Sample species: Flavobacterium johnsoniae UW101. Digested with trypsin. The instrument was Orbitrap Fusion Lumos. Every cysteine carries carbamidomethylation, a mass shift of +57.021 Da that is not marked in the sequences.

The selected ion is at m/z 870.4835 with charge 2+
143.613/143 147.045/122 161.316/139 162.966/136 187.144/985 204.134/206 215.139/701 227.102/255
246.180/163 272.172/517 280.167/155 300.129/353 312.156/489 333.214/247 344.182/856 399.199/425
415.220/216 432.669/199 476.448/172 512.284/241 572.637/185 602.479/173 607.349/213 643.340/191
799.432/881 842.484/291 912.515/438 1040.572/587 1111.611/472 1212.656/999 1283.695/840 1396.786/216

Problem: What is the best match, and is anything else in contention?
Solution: TIEIATAQIGVEEIPR (confidence 99%)

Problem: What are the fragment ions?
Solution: y2 at 272.172 | y5 at 643.340 | y7 at 799.432 | y8 at 912.515 | y9 at 1040.572 | y10 at 1111.611 | y11 at 1212.656 | y12 at 1283.695 | y13 at 1396.786 | b2 at 215.139 | b3 at 344.182 | a2 at 187.144 | EIAT internal at 415.220

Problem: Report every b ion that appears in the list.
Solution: b2 and b3.

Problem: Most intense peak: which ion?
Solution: m/z 1212.656 is assigned as y11, that is, the last 11 residues (TAQIGVEEIPR), charge 1+.

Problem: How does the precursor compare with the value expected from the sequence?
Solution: The theoretical value, m/z 870.4805, yields a relative error of +3.4 ppm.